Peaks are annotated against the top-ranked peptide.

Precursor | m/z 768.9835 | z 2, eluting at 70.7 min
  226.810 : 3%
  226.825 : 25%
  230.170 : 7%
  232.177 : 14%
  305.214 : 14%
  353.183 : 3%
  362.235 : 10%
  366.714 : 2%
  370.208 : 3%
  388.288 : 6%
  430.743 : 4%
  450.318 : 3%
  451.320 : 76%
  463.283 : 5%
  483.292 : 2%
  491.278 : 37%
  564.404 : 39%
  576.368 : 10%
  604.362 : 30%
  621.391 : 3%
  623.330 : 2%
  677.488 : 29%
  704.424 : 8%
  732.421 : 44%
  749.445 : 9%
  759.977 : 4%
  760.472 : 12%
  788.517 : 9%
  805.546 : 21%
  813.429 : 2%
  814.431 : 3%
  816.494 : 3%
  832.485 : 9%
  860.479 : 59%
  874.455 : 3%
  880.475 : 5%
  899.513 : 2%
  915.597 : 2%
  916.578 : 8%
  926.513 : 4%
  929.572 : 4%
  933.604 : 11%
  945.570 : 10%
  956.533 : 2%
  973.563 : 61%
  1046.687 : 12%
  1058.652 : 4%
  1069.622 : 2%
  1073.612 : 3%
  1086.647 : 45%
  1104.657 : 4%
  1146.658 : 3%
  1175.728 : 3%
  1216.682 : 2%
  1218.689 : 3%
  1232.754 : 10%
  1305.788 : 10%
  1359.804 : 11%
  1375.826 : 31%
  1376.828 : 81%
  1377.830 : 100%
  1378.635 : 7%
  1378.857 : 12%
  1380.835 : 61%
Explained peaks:
tag ion 305.21
b1 362.24
internal-LQQ 370.21
y1 451.32
a2 463.28
internal-LQQL 483.29
b2 491.28
y2 564.40
a3 576.37
b3 604.36
y3 677.49
a4 704.42
b4 732.42
precursor-H2O²⁺ 759.98
precursor-NH3²⁺ 760.47
y4-NH3 788.52
y4 805.55
a5 832.49
b5 860.48
y5-NH3 916.58
y5 933.60
a6 945.57
b6-NH3 956.53
b6 973.56
y6 1046.69
a7 1058.65
b7-NH3 1069.62
b7 1086.65
y7 1175.73
Potential peptides:
1. [TMTpro]-GELQQLIK[TMTpro] [99%]
Modified residues: a TMTpro tag on the N-terminus and a TMTpro tag on K8
Elemental formula: C57[13C]14H123N13[15N]4O19
Monoisotopic mass: 1535.9532 Da
Bond coverage: 7 of 7
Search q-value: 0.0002
Observed mass: 1535.952 Da

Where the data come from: Protease for the digest: trypsin. Instrument of acquisition: Orbitrap Fusion Lumos.